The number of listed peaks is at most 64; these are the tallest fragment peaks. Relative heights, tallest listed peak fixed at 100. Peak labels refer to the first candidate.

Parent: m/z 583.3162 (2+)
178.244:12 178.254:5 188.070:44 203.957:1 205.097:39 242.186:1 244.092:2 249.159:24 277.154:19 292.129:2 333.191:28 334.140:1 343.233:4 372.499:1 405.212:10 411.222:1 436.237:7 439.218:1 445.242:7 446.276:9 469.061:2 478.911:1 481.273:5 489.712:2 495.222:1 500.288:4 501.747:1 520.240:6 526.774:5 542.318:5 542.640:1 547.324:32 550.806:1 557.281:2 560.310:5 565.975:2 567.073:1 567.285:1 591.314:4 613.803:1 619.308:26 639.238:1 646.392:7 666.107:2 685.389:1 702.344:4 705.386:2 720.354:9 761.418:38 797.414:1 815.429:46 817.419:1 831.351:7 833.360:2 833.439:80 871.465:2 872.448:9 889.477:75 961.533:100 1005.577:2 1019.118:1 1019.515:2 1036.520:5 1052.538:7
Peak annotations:
mz,ion
961.533,b8
833.439,b7
889.477,y7
815.429,b7-H2O
205.097,y1
761.418,y6
547.324,y4
333.191,y2
619.308,b5
249.159,a2
277.154,b2
405.212,b3
720.354,b6
872.448,y7-NH3
446.276,y3
1052.538,y8
445.242,y7++
646.392,y5
436.237,y7-H2O++
520.240,b4
526.774,y8++
481.273,b8++
343.233,TLK internal
702.344,b6-H2O
591.314,a5
871.465,y7-H2O
292.129,YQ internal
244.092,QD internal
242.186,LK internal
First choice: IYQDVTLKW
Estimated confidence: 0.99
Modified residues: none; Monoisotopic mass: 1164.6179 Da; Explained intensity: 83%; Bond coverage: 8 of 8; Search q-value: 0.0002; Protein: Protein PTHB1 (BBS9, Q3SYG4); Taxon: Homo sapiens; Neutral mass: 1164.618 Da; Order not fixed by the main ion series: none

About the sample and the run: The sample under study is from Homo sapiens. Sample details: material: CD34-enriched hematopoietic progenitor cells from mobilized blood; clinical group: benign (no hematological malignancy); extract: HLA class I peptides (W6/32 immunoaffinity); method: nano-LC-MS/MS, Orbitrap Fusion Lumos, CID, positive. Digestion enzyme: none used. The fragmentation method was CID.